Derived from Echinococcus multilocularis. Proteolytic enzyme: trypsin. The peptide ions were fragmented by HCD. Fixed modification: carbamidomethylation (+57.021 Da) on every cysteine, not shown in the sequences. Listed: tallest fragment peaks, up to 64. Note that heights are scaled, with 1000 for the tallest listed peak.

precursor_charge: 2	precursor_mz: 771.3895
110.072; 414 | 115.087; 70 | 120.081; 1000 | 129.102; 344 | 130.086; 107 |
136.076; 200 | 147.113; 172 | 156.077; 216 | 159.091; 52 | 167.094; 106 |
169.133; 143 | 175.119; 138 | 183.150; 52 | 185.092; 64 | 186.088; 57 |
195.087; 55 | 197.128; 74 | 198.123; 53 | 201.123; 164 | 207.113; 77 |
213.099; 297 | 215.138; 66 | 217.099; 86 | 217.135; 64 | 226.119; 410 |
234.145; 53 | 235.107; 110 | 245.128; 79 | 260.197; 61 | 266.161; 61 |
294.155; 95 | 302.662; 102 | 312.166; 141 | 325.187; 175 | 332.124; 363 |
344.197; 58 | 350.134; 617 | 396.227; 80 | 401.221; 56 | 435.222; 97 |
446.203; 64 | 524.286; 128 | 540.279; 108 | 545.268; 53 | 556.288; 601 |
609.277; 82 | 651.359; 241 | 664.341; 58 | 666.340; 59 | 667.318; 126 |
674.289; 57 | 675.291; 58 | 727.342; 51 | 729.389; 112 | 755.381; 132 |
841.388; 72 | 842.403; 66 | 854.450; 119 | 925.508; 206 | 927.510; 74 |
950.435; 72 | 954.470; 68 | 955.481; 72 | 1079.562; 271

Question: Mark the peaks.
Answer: 120.081: imm F, 350.134: b3, 556.288: y5, 110.072: imm H, 226.119: internal-PQ, 332.124: b3-H2O, 213.099: y2, 1079.562: y10, 156.077: y1, 325.187: internal-PQV, 312.166: y3, 755.381: y7, 524.286: internal-PQVAQ, 667.318: y6-NH3, 854.450: y8, 235.107: b2, 540.279: y10++, 294.155: y3-H2O, 217.099: b2-H2O, 245.128: internal-PF, 207.113: a2, 217.135: internal-PF-CO, 344.197: internal-PFV, 401.221: internal-PFVG, 195.087: y2-H2O, 198.123: internal-PQ-CO

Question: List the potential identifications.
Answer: {"FSDLPQVAQPFVGH": "99%"}

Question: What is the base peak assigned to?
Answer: The signal at m/z 120.081 corresponds to imm F, namely the immonium ion of phenylalanine.

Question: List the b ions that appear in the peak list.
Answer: b2 and b3.